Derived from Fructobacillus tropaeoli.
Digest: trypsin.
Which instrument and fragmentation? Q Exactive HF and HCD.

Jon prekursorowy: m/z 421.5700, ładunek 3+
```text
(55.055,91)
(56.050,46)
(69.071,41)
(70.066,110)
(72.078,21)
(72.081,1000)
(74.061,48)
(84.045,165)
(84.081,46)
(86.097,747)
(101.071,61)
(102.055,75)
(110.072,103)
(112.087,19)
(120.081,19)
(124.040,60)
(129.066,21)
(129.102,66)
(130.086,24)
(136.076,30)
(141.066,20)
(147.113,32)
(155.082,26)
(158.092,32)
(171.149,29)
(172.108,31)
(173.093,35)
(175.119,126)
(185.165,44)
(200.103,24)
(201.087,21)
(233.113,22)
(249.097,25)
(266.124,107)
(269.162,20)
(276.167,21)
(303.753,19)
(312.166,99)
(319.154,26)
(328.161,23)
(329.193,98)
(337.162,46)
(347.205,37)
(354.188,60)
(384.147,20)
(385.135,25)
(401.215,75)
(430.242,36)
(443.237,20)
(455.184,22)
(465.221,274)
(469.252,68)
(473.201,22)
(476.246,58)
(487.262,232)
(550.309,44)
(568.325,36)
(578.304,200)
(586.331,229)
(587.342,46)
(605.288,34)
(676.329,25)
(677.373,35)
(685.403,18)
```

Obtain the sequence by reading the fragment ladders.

The precursor is at m/z 421.5700, its charge is 3+, and its neutral mass is 1261.688 Da.

y series | from C-terminus | start H2O + H+ (19.018):
y1 175.119: +156.101 = R
y3 329.193: +154.074 = a mass that would fit G + P
y4 430.242: +101.049 = T
y5 487.262: +57.020 = G
y6 586.331: +99.069 = V
y7 685.403: +99.072 = V
From the last y ion to the intact peptide (MH+): 577.29 = a gap of unknown composition

We read the b series from the N-terminus, starting from a proton (1.007):
b2 266.124: +265.117 = a mass that would fit H + Q
b3 337.162: +71.038 = A
b4 465.221: +128.059 = Q
b5 578.304: +113.083 = L/I
b6 677.373: +99.069 = V

Result: [265.117 Da]AQLVVGT[154.074 Da]R, incomplete where a mass is shown. Any L could be I.

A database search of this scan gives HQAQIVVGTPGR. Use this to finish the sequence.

- HQ: calculated 265.117, observed 265.117
- PG: calculated 154.074, observed 154.074
Total: 1261.689 Da calculated, 1261.688 Da from the precursor.

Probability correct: 99%
Interpreted peaks: y1 at 175.119 | y3 at 329.193 | y4 at 430.242 | y5 at 487.262 | y6 at 586.331 | y7 at 685.403 | b2 at 266.124 | b3 at 337.162 | b4 at 465.221 | b4++ at 233.113 | b5 at 578.304 | b6 at 677.373 | y1-NH3 at 158.092 | y3-NH3 at 312.166 | y5-H2O at 469.252 | y6-H2O at 568.325 | b2-NH3 at 249.097 | b3-H2O at 319.154 | a5 at 550.309 | int PG at 155.082 | int QAQ at 328.161 | imm P at 70.066 | imm V at 72.081 | imm T at 74.061 | imm Q-NH3 at 84.045 | imm L/I at 86.097 | imm Q at 101.071 | imm H at 110.072 | imm R-NH3 at 112.087
Probably mixed in: QASDAIAEEATR, charge 3, m/z 421.21; its peaks: b2 at 200.103 | y2 at 276.167 | y3 at 347.205 | b5 at 473.201 | y4 at 476.246 | y5 at 605.288 | y6 at 676.329